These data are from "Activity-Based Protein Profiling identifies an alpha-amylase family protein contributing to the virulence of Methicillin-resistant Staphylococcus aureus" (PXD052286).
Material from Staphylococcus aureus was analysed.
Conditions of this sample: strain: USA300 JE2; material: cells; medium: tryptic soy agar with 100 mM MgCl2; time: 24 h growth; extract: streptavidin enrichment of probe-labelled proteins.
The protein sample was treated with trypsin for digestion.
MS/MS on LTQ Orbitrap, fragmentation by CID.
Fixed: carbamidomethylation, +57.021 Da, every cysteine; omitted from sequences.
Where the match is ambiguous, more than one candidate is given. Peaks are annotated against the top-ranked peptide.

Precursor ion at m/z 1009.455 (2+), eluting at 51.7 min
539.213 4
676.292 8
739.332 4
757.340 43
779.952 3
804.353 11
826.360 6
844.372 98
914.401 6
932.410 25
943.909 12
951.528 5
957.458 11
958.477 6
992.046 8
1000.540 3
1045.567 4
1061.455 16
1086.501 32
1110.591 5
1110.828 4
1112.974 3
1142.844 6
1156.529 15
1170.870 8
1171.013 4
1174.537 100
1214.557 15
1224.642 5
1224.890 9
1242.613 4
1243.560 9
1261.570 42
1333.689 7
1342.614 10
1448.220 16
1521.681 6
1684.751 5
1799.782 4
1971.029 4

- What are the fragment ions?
  757.340  y6
844.372  y7 +S
957.458  y8 +I
1086.501  y9 +E
1214.557  y11 +GA
1342.614  y12 +Q
676.292  b7
804.353  b8 +Q
932.410  b10 +GA
1061.455  b11 +E
1174.537  b12 +I
1261.570  b13 +S
1521.681  b15 +PY
1684.751  b16 +Y
1799.782  b17 +D
739.332  y6-H2O
826.360  y7-H2O
914.401  b10-H2O
1156.529  b12-H2O
1243.560  b13-H2O
539.213  PYYD internal

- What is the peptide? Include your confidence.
  LDAGDGFQGAEISPYYDSL - near certain, 99%

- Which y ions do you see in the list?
  y6, y7, y8, y9, y11 and y12.